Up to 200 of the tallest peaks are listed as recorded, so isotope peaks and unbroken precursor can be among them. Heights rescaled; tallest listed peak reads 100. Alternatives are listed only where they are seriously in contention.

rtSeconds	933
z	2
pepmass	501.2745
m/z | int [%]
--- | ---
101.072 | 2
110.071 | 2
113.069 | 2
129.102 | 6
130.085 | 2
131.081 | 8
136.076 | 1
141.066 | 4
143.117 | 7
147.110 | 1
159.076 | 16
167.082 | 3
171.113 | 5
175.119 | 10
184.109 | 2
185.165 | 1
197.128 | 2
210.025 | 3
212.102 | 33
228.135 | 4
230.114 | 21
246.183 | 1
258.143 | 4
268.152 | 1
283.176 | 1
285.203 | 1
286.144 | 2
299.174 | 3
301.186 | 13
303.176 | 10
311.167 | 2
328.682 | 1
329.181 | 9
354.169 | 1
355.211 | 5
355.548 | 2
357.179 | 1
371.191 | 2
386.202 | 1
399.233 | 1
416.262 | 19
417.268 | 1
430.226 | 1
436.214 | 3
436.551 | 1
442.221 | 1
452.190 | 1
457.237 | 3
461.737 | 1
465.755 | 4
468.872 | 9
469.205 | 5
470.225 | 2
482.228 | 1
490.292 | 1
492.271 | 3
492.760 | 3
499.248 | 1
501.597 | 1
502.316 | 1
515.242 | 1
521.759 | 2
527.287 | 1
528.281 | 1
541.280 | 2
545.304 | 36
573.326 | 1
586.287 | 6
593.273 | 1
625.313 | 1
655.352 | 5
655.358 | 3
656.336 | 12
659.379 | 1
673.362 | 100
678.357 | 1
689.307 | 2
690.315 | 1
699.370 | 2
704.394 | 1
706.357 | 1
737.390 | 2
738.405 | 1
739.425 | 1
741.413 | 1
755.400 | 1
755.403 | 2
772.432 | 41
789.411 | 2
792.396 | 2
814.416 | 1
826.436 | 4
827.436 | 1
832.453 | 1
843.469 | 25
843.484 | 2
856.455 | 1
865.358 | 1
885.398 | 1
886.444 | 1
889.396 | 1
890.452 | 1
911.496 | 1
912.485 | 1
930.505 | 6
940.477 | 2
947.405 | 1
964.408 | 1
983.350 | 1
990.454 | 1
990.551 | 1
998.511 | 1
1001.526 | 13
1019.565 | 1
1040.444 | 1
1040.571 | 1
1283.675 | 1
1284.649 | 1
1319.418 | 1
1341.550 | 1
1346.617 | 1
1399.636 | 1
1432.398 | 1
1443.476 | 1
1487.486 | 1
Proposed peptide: ASAVQEIQR (prob. 99%)
Chemical formula: C41H72N14O15; Cleavages seen: 8 of 8; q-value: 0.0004; From protein: ATP synthase subunit b (atpF, Q6HAX5); Position in protein: 111-119; Species: Bacillus thuringiensis; Precursor neutral mass: 1000.534 Da
Marked peaks: 101.072 [imm. Q], 131.081 [a2], 141.066 [b2-H2O], 143.117 [internal AV-CO], 159.076 [b2], 171.113 [internal AV], 175.119 [y1], 212.102 [b3-H2O], 228.135 [internal VQ], 230.114 [b3], 258.143 [internal SAV], 299.174 [internal AVQ], 301.186 [a4], 303.176 [y2], 311.167 [b4-H2O], 329.181 [b4], 357.179 [internal VQE], 371.191 [internal QEI], 386.202 [internal SAVQ], 399.233 [y3-NH3], 416.262 [y3], 417.268 [y3 iso1], 457.237 [b5], 465.755 [y8++], 492.271 [p-H2O++], 492.760 [p-NH3++], 499.248 [internal QEIQ], 527.287 [y4-H2O], 528.281 [y4-NH3], 545.304 [y4], 586.287 [b6], 655.352 [y5-H2O], 656.336 [y5-NH3], 673.362 [y5], 699.370 [b7], 755.403 [y6-NH3], 772.432 [y6], 826.436 [y7-NH3], 827.436 [y7-NH3 iso1], 843.469 [y7], 912.485 [y8-H2O], 930.505 [y8]

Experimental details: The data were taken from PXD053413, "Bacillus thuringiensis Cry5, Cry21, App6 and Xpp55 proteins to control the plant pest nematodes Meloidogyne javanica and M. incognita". Species: Bacillus thuringiensis. Protease: trypsin. Instrument for these spectra: TripleTOF 6600.